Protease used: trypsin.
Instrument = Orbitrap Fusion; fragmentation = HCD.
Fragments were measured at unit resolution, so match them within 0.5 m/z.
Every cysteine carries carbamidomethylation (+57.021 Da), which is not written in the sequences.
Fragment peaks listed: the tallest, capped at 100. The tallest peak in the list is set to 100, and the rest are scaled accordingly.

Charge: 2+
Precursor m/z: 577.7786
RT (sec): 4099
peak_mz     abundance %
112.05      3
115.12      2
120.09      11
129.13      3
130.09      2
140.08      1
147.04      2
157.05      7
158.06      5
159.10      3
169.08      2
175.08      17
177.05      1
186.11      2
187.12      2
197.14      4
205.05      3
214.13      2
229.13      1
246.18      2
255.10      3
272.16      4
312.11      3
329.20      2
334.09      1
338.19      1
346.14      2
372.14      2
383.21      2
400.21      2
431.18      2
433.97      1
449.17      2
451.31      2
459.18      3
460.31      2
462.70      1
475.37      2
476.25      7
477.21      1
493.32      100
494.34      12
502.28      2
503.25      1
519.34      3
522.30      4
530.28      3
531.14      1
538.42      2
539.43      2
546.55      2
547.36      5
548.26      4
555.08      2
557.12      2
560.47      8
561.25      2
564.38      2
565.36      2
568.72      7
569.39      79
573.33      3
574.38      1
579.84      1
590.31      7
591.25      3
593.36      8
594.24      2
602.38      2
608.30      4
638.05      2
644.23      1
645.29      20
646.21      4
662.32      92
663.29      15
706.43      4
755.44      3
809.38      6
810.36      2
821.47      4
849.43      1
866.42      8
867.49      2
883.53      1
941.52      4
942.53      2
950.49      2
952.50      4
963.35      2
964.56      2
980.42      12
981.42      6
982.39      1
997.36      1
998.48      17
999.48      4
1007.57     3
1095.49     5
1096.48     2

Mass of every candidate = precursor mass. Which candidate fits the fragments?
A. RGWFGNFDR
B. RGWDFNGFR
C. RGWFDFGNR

C fits best.

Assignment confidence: very strong, 99%
Annotated peaks:
120.09,immonium F
129.13,a1
157.05,y1-18
175.08,y1
197.14,b2-17
272.16,y2-17
329.20,y3-17
346.14,y3
400.21,b3
476.25,y4-17
477.21,y4-17+i
493.32,y4
494.34,y4+i
519.34,a4
530.28,b4-17
547.36,b4
590.31,y5-18
608.30,y5
645.29,b5-17
646.21,b5-17+i
662.32,b5
663.29,b5+i
755.44,y6
809.38,b6
810.36,b6+i
866.42,b7
867.49,b7+i
941.52,y7
942.53,y7+i
952.50,a8
963.35,b8-17
980.42,b8
998.48,y8
999.48,y8+i